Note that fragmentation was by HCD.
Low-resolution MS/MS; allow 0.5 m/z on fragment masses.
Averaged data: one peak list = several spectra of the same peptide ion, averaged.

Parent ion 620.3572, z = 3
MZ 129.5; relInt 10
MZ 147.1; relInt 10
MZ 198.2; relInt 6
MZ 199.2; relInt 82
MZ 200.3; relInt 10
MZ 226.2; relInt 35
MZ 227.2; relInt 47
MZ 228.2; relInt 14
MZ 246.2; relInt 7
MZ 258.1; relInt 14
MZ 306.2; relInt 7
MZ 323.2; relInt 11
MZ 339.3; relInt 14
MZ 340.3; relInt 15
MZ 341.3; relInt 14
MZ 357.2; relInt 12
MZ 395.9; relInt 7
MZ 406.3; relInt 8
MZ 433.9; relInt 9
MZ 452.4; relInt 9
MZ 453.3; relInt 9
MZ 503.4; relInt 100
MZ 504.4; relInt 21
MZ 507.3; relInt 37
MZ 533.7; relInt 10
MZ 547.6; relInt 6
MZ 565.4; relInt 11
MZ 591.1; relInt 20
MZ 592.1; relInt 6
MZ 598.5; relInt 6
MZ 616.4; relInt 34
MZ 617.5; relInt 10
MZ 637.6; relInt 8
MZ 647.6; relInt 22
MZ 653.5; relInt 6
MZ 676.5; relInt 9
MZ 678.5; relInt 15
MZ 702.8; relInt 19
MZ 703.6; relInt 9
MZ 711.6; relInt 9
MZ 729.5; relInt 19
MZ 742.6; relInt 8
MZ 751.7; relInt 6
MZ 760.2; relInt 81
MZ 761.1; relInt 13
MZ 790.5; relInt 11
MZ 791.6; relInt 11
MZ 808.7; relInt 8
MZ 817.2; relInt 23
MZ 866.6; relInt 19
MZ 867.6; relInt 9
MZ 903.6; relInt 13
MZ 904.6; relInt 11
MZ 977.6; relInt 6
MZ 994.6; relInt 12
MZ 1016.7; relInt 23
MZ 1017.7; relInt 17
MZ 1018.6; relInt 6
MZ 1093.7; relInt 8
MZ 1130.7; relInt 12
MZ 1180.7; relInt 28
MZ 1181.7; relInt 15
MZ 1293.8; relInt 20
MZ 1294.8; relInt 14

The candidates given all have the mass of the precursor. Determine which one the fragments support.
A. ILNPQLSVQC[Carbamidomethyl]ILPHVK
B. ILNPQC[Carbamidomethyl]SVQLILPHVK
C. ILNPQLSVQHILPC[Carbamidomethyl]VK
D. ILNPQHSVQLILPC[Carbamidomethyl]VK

Selected: C, ILNPQLSVQHILPC[Carbamidomethyl]VK. Compare the matched b and y ions: 16 for A, 9 for B, 23 for C and 20 for D.

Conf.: 0.99
Ion assignments:
y1: 147.1
a2: 199.2
b2: 227.2
y2: 246.2
y3: 406.3
y4: 503.4
y4+i: 504.4
y13^3: 507.3
y9^2: 547.6
y10^2: 591.1
y5-H2O: 598.5
y5: 616.4
y5+i: 617.5
y11^2: 647.6
y12^2: 711.6
y6: 729.5
y13^2: 760.2
y14^2: 817.2
y7: 866.6
y7+i: 867.6
y8-NH3: 977.6
y8: 994.6
y9: 1093.7
b10: 1130.7
y10: 1180.7
y10+i: 1181.7
y11: 1293.8
y11+i: 1294.8